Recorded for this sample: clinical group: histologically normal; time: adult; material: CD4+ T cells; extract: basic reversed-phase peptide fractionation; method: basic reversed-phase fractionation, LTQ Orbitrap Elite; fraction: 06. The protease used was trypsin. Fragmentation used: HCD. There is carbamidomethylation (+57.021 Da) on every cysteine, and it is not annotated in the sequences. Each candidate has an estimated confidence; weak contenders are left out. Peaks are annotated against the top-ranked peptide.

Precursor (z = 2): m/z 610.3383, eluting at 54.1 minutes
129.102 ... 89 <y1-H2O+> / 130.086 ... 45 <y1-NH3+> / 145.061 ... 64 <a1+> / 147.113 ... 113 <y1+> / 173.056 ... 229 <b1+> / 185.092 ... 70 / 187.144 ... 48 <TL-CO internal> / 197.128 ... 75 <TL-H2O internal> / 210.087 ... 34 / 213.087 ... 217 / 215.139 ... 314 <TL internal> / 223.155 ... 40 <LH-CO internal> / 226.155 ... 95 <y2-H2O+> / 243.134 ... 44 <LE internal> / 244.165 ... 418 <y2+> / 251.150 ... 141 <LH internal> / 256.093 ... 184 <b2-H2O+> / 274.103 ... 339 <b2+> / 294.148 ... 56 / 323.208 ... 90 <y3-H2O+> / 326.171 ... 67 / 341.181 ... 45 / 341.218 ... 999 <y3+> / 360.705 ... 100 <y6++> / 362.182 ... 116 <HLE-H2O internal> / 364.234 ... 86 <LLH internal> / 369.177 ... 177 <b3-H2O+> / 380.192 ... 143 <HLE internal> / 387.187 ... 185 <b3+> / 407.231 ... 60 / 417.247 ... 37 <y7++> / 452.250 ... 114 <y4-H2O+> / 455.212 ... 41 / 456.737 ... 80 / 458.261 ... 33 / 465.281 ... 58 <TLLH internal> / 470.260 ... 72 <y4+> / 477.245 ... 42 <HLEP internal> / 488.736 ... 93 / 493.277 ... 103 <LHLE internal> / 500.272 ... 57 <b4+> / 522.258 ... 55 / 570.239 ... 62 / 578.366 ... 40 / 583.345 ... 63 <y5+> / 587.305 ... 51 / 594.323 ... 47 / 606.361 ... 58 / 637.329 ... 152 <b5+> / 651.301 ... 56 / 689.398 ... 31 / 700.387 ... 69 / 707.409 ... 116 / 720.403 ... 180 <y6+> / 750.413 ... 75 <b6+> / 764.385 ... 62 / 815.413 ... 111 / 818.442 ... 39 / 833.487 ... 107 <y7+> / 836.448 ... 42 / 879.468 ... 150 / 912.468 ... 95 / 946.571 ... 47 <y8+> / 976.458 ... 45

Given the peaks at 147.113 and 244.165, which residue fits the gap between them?
Measured gap 97.052 versus residue mass 97.053: a match to proline (P).

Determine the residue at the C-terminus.
Residue: lysine (K).

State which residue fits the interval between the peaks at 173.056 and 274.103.
Peak-to-peak difference 101.047; matches threonine (T), residue mass 101.048.

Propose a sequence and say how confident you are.
[+43.0058]-ETLLHLEPPK
Probability: 99%
Also possible: none found

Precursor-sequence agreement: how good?
The theoretical m/z is 610.3377, which gives an error of +1.0 ppm.